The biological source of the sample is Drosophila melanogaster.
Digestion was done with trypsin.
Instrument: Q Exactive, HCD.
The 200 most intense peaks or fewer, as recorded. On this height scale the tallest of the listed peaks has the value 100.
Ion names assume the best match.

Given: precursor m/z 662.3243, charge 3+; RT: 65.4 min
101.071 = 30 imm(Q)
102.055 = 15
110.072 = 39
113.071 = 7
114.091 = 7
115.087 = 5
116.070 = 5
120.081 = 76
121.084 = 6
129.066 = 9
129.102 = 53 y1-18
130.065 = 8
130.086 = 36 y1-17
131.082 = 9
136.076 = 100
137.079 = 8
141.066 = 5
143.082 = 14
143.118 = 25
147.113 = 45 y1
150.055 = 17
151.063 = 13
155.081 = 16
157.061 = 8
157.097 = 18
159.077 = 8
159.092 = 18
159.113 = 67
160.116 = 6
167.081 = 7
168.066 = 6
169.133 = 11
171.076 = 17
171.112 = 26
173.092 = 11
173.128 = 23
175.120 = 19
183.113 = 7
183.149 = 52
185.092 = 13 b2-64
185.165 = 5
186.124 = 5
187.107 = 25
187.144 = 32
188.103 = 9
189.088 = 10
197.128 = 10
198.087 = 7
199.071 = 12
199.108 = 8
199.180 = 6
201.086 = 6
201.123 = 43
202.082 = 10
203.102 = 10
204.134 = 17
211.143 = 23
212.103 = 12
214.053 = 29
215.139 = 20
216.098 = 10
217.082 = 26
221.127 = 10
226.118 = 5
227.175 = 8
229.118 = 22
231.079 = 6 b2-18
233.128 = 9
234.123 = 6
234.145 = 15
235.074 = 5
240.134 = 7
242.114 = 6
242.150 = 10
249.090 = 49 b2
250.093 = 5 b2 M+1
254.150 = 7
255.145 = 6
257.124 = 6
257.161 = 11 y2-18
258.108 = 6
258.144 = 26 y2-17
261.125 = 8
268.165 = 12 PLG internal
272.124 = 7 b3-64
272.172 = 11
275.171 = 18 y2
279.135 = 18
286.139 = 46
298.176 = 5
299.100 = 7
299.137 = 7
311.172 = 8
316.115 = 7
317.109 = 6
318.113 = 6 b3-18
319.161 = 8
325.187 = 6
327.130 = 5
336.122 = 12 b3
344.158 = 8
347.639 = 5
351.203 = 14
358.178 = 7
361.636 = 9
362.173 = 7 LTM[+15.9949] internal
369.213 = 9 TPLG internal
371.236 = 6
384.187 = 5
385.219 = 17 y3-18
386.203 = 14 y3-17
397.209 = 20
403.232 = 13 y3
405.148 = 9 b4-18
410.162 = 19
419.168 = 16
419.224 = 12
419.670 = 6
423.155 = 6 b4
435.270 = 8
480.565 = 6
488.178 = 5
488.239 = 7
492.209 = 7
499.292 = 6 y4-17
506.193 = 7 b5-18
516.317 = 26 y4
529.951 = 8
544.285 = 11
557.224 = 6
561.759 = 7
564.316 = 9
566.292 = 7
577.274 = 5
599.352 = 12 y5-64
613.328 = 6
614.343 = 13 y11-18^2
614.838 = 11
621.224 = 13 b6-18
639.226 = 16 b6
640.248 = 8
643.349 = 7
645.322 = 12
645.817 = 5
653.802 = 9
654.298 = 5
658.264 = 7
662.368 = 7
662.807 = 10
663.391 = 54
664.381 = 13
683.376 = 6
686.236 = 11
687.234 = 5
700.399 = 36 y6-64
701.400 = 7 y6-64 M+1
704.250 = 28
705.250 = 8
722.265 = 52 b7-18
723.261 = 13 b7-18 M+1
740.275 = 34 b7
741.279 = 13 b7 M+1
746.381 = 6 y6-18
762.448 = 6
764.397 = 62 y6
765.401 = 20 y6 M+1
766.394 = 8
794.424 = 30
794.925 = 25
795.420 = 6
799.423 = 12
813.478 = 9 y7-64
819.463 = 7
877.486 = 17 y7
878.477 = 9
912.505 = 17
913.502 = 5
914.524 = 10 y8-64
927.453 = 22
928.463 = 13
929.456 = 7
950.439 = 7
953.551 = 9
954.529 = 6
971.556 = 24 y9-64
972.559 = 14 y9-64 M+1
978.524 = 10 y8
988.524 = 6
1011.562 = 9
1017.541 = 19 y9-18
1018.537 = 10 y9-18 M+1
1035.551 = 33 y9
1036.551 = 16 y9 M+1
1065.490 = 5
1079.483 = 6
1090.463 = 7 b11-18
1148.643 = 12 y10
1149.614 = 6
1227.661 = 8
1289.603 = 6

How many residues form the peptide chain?
The peptide is 18 residues long.

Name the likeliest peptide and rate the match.
TM[+15.9949]SSTDTPLGTLTM[+15.9949]LQQK
P(correct): 99%

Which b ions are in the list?
b2, b3, b4, b6 and b7.

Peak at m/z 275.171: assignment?
The signal at m/z 275.171 is annotated y2: the last 2 residues (QK), charge 1+.

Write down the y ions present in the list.
y1, y2, y3, y4, y6, y7, y8, y9 and y10.

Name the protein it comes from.
LD23187p (Dmel\CG6686, Q95TU2), residues 923 to 940 (not unique: other genes encoding it, 1).